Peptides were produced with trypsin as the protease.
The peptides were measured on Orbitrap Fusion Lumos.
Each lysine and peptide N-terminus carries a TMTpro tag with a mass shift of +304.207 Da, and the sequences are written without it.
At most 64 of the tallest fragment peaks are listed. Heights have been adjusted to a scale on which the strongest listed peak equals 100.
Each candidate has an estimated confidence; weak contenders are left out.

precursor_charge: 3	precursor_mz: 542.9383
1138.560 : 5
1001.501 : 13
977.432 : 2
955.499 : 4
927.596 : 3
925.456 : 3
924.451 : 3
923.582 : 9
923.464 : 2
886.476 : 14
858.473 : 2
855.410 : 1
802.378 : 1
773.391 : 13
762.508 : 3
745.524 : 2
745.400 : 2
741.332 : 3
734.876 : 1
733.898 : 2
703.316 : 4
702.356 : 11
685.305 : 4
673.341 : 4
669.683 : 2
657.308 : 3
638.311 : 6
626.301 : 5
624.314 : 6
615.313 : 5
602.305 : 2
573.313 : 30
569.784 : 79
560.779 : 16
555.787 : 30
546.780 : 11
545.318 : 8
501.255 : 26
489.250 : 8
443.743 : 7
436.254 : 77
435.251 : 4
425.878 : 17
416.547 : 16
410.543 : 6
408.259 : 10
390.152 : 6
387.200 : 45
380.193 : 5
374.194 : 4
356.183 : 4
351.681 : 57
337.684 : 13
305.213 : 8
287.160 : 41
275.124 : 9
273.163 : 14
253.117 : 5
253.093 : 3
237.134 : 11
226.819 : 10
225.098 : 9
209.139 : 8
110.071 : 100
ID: MHEALN(+0.98)HHVAY - 99%
Molecular formula: C66[13C]7H108N18[15N]2O20S
Matched intensity: 76%
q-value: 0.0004
Protein's organism: Bdellovibrio bacteriovorus
Interpreted peaks: {"imm H": 110.071, "int(HV-28)": 209.139, "int(N(+0.98)H-28)": 225.098, "int(HV)": 237.134, "int(N(+0.98)H)": 253.093, "y2": 253.117, "int(HH)": 275.124, "b2^2": 287.160, "intact tag": 305.213, "b3^2": 351.681, "int(HHV)": 374.194, "b4^2": 387.200, "int(N(+0.98)HH)": 390.152, "a1": 408.259, "b1": 436.254, "b5^2": 443.743, "b6^2": 501.255, "a2": 545.318, "b7-18^2": 560.779, "b7^2": 569.784, "b2": 573.313, "y5": 626.301, "b8^2": 638.311, "b3": 702.356, "y6": 741.332, "a4": 745.400, "b4": 773.391, "b5": 886.476, "y8": 925.456, "b6": 1001.501, "b7": 1138.560}